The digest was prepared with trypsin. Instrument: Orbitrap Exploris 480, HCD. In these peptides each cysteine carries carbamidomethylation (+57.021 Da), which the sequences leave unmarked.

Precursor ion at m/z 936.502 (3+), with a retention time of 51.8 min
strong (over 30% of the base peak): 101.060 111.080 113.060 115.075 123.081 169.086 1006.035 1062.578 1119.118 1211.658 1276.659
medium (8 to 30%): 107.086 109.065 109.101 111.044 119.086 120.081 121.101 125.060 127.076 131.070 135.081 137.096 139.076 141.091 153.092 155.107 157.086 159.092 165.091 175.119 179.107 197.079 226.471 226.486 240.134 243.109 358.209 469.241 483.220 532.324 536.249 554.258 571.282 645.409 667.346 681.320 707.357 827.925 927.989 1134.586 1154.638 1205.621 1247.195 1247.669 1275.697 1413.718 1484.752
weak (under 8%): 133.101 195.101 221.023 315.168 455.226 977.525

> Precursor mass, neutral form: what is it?
2806.484 Da, calculated as (m/z − 1.00728) × 3.

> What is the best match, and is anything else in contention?
GSLGANAILGVSLAVAHAASEASDLPLFR
Certainty: confident
Other possibilities: -

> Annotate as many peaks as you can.
120.081: Imm-F, 175.119: y1, 240.134: b3-H2O, 243.109: GAN internal, 315.168: b4, 483.220: b6-NH3, 532.324: y4, 554.258: b7-NH3, 571.282: b7, 645.409: y5, 667.346: b8-NH3, 707.357: y13 2+, 827.925: y16 2+, 927.989: y18 2+, 977.525: y19 2+, 1006.035: y20 2+, 1062.578: y21 2+, 1119.118: y22 2+, 1134.586: y10, 1154.638: y23 2+, 1205.621: y11, 1211.658: y24 2+, 1247.195: y25 2+, 1275.697: y26 2+, 1276.659: y12, 1413.718: y13, 1484.752: y14

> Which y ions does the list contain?
y1, y4, y5, y10, y11, y12, y13, y14, y16, y18, y19, y20, y21, y22, y23, y24, y25 and y26.

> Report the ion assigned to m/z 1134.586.
You are looking at y10 at m/z 1134.586, which corresponds to the last 10 residues (SEASDLPLFR), charge 1+.

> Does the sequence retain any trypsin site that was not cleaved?
No, none.

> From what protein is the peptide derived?
Enolase (eno1, A0A3S4EES6, Streptomyces albidoflavus), residues 106 to 134 (not unique: other genes encoding it, 1).